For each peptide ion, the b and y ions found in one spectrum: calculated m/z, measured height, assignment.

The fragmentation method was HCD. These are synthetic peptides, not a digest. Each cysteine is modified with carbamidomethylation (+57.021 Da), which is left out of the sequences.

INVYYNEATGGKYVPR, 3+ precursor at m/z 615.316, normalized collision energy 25
186.124(4) y(3)++
228.134(57) b(2)+
272.172(6) y(2)+
327.203(17) b(3)+
371.240(2) y(3)+
439.248(1) y(8)++
474.767(2) y(9)++
490.266(2) b(4)+
534.303(2) y(4)+
539.288(3) y(10)++
596.309(20) y(11)++
677.841(74) y(12)++
719.420(1) y(6)+
759.373(100) y(13)++
776.441(5) y(7)+
808.907(81) y(14)++
865.928(29) y(15)++
877.489(5) y(8)+
948.526(4) y(9)+
1077.569(2) y(10)+
1191.612(2) y(11)+
1354.675(1) y(12)+

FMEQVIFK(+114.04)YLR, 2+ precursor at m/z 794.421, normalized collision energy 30
175.119(11) y(1)+
279.116(26) b(2)+
288.203(7) y(2)+
408.159(16) b(3)+
420.740(3) y(5)++
451.266(16) y(3)+
477.282(2) y(6)++
536.217(19) b(4)+
635.286(15) b(5)+
655.367(5) y(9)++
693.404(23) y(4)+
748.370(5) b(6)+
840.473(66) y(5)+
953.557(100) y(6)+
1052.625(50) y(7)+
1137.576(3) b(8)+
1180.684(25) y(8)+
1309.726(29) y(9)+

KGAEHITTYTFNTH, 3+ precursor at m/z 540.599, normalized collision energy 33
156.077(100) y(1)+
186.124(1) b(2)+
257.124(31) y(2)+
257.161(1) b(3)+
262.135(21) b(5)++
318.677(8) b(6)++
369.201(16) b(7)++
371.167(24) y(3)+
386.203(9) b(4)+
391.677(1) y(6)++
419.725(7) b(8)++
501.256(2) b(9)++
518.236(24) y(4)+
523.262(96) b(5)+
551.780(3) b(10)++
617.796(2) y(10)++
619.283(27) y(5)+
625.314(1) b(11)++
636.346(11) b(6)+
737.394(3) b(7)+
746.347(3) y(13)++
782.347(12) y(6)+
838.442(4) b(8)+
883.394(9) y(7)+
984.442(11) y(8)+
1001.505(2) b(9)+
1097.526(1) y(9)+

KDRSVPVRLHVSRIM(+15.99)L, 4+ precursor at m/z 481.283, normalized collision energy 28
132.102(30) y(1)+
293.669(40) b(5)++
367.715(10) y(6)++
396.904(10) b(10)+++
446.268(60) y(11)+++
469.780(10) b(8)++
586.331(50) b(5)+
594.852(60) b(10)++
598.677(50) y(15)+++
635.354(40) y(5)+
668.898(100) y(11)++

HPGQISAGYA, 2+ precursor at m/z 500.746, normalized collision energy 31
235.119(23) b(2)+
253.118(21) y(2)+
310.140(5) y(3)+
310.661(8) b(6)++
374.690(10) b(8)++
420.199(4) b(4)+
533.283(10) b(5)+
620.315(7) b(6)+
691.352(9) b(7)+
748.374(100) b(8)+
911.437(13) b(9)+

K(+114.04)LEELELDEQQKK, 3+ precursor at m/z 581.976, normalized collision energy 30
147.113(16) y(1)+
275.208(8) y(2)+
330.687(14) y(5)++
356.229(8) b(2)+
388.201(22) y(6)++
403.266(5) y(3)+
444.743(31) y(7)++
485.272(12) b(3)+
509.264(9) y(8)++
531.325(9) y(4)+
565.806(13) y(9)++
614.314(37) b(4)+
630.328(22) y(10)++
660.367(30) y(5)+
694.849(100) y(11)++
727.398(38) b(5)+
751.391(45) y(12)++
775.394(80) y(6)+
799.407(13) b(12)++
856.441(44) b(6)+
888.479(45) y(7)+
1017.521(18) y(8)+

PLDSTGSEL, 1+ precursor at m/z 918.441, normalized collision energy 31
211.144(30) b(2)+
326.171(100) b(3)+
413.203(35) b(4)+
514.251(9) b(5)+
593.278(9) y(6)+
658.304(15) b(7)+
787.347(31) b(8)+

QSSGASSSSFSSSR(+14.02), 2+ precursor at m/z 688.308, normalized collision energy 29
189.135(4) y(1)+
216.098(30) b(2)+
276.167(4) y(2)+
303.130(7) b(3)+
363.199(6) y(3)+
450.231(14) y(4)+
580.763(5) y(12)++
597.299(17) y(5)+
684.331(28) y(6)+
771.363(45) y(7)+
858.395(61) y(8)+
945.427(100) y(9)+
1016.464(16) y(10)+
1073.486(37) y(11)+
1160.518(46) y(12)+
1247.550(17) y(13)+